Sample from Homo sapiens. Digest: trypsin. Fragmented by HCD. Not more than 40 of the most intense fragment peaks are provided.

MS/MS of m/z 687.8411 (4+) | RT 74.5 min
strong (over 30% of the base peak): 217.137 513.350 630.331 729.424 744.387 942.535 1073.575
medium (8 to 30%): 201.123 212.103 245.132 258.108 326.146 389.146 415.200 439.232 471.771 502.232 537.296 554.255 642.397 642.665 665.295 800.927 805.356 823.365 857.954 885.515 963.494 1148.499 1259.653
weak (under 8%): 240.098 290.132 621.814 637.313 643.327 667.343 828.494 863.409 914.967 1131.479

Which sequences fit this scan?
LMEQYGTPNNIDIWMGGVSEPLKR (prob. 0.99)

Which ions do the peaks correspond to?
internal PN: 212.103
a2: 217.137
internal EQ-H2O: 240.098
b2: 245.132
internal EQ: 258.108
internal PNN: 326.146
internal MEQ: 389.146
internal DIW: 415.200
internal PNNI: 439.232
y9^2: 471.771
b4: 502.232
y4: 513.350
y10^2: 537.296
internal PNNID: 554.255
y11-NH3^2: 621.814
y11^2: 630.331
y5: 642.397
y17^3: 642.665
b5: 665.295
internal PNNIDI: 667.343
y6: 729.424
y13^2: 744.387
y14^2: 800.927
b7-H2O: 805.356
b7: 823.365
y7: 828.494
y15^2: 857.954
y8: 885.515
y16^2: 914.967
y9: 942.535
y17^2: 963.494
y10: 1073.575
b10-NH3: 1131.479
b10: 1148.499
y11: 1259.653

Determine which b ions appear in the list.
b2, b4, b5, b7 and b10.

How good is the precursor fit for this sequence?
Compared with the calculated m/z (687.8426), the error amounts to -2.1 ppm.

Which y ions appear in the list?
y4, y5, y6, y7, y8, y9, y10, y11, y13, y14, y15, y16 and y17.

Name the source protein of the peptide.
Myeloperoxidase (MPO, P05164), residues 630 to 653.